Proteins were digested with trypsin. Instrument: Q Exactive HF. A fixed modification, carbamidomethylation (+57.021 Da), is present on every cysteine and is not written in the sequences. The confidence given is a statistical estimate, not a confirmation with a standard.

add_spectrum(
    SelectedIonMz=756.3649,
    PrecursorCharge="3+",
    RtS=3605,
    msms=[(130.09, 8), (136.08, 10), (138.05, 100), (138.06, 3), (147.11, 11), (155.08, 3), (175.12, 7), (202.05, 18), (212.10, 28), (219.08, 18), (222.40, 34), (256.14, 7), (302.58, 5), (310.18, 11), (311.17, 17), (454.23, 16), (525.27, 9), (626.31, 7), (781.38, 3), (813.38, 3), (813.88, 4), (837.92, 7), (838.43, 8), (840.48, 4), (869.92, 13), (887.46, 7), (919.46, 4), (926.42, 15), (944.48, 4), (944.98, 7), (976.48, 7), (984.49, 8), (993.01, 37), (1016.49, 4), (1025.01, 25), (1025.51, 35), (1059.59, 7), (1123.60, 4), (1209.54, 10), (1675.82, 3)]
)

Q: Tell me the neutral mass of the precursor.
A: The m/z less the proton mass (1.00728), all multiplied by 3, is 2266.073 Da.

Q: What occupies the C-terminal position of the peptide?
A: K, lysine.

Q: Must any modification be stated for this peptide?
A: Yes, the peptide is modified: oxidation on M2 and oxidation on M7.

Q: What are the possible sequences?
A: AM(+15.99)PNVLM(+15.99)LRPADGNETAGSYK
Estimated probability: 99%
Alternatives: none found

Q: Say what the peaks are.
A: y19-CH4SO++ at 993.01 | y19++ isotope at 1025.51 | y19++ at 1025.01 | b2 at 219.08 | internal PNV at 311.17 | y4 at 454.23 | y9 at 926.42 | y16++ at 869.92 | y2 at 310.18 | y1 at 147.11 | immonium Y at 136.08 | y12 at 1209.54 | y5 at 525.27 | y1-NH3 at 130.09 | y16-CH4SO++ isotope at 838.43 | y17-CH4SO++ at 887.46 | y18-CH4SO++ isotope at 944.98 | y18++ at 976.48 | y16-CH4SO++ at 837.92 | y6 at 626.31 | y15++ isotope at 813.88 | y19-NH3++ at 1016.49 | y18-CH4SO++ at 944.48 | y17++ at 919.46 | b2-CH4SO at 155.08 | y15++ at 813.38 | y15-CH4SO++ at 781.38

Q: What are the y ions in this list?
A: y1, y2, y4, y5, y6, y9, y12, y15, y16, y17, y18 and y19.

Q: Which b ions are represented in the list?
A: b2.

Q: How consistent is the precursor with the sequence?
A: +0.3 ppm, based on a calculated m/z of 756.3647.

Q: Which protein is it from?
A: transketolase (KK1_031309, A0A151RWZ7), residues 566 to 586.